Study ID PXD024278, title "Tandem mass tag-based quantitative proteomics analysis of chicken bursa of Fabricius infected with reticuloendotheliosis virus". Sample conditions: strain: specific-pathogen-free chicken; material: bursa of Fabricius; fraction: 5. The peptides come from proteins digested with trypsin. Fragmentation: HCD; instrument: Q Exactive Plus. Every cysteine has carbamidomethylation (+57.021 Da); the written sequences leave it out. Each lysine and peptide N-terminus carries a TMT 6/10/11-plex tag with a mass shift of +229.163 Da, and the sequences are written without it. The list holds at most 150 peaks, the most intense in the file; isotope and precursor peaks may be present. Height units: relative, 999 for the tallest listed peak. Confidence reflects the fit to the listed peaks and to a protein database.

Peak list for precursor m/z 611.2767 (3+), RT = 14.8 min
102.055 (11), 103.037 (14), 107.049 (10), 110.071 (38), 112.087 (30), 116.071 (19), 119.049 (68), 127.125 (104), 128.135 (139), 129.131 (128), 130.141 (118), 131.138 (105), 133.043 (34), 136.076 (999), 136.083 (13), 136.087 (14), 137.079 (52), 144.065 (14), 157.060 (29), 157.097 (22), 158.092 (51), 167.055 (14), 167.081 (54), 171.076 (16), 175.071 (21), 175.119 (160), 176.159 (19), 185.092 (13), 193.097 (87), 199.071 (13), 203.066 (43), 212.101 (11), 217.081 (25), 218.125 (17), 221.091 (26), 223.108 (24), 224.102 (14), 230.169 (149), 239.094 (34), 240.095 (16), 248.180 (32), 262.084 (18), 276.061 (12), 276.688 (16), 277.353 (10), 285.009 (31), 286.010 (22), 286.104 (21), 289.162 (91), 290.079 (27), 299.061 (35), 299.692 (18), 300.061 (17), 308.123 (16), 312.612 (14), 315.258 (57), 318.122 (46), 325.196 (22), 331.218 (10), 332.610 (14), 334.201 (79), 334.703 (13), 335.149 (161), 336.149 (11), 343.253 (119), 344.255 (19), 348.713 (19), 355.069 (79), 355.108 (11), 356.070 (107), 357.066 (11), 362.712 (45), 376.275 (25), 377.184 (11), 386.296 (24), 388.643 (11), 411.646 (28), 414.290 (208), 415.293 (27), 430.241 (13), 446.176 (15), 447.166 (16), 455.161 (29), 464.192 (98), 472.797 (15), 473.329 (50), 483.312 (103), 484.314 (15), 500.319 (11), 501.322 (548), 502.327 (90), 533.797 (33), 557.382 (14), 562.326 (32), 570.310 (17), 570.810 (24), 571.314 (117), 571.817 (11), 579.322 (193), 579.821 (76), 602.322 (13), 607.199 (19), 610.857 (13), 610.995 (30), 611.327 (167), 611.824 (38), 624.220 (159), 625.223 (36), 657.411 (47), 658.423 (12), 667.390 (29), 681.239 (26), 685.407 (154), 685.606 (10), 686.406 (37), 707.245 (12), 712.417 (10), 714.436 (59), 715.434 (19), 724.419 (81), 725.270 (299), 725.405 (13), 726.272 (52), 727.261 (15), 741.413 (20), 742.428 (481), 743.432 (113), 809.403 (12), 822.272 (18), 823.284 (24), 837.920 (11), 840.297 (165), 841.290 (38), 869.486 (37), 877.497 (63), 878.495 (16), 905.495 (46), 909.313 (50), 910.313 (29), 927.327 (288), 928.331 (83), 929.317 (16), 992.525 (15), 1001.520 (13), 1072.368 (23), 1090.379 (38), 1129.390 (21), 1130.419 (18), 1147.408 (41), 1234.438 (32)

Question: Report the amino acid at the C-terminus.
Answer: R = arginine.

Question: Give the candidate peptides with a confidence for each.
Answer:
* LASPSGYSDTCECR, 99%

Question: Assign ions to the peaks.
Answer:
* 102.055 = immonium E
* 112.087 = immonium R-NH3
* 127.125 = tag reporter
* 128.135 = tag reporter
* 129.131 = tag reporter
* 130.141 = tag reporter
* 131.138 = tag reporter
* 133.043 = immonium C(cam)
* 136.076 = immonium Y
* 137.079 = immonium Y isotope
* 157.097 = int. SP-CO
* 158.092 = y1-NH3
* 167.081 = int. SP-H2O
* 175.071 = int. SD-CO
* 175.119 = y1
* 185.092 = int. SP
* 193.097 = int. GY-CO
* 199.071 = int. DT-H2O
* 203.066 = int. SD
* 217.081 = int. DT
* 221.091 = int. GY
* 230.169 = tag ion
* 262.084 = int. TC
* 290.079 = int. CE
* 308.123 = int. SGY
* 312.612 = y4++
* 315.258 = a1
* 318.122 = y2-NH3
* 335.149 = y2
* 336.149 = y2 isotope
* 343.253 = b1
* 344.255 = b1 isotope
* 386.296 = a2
* 411.646 = y6-H2O++
* 414.290 = b2
* 415.293 = b2 isotope
* 446.176 = y3-H2O
* 447.166 = y3-NH3
* 455.161 = y7-H2O++
* 464.192 = y3
* 473.329 = a3
* 483.312 = b3-H2O
* 484.314 = b3-H2O isotope
* 501.322 = b3
* 502.327 = b3 isotope
* 607.199 = y4-NH3
* 624.220 = y4
* 625.223 = y4 isotope
* 657.411 = a5
* 667.390 = b5-H2O
* 685.407 = b5
* 686.406 = b5 isotope
* 714.436 = a6
* 715.434 = a6 isotope
* 724.419 = b6-H2O
* 725.270 = y5
* 726.272 = y5 isotope
* 742.428 = b6
* 743.432 = b6 isotope
* 840.297 = y6
* 877.497 = a7
* 878.495 = a7 isotope
* 905.495 = b7
* 909.313 = y7-H2O
* 910.313 = y7-H2O isotope
* 927.327 = y7
* 928.331 = y7 isotope
* 992.525 = b8
* 1147.408 = y9
* 1234.438 = y10

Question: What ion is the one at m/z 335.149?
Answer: m/z 335.149: y2, the last 2 residues (CR), charge 1+.

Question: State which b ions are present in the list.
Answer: b1, b2, b3, b5, b6, b7 and b8.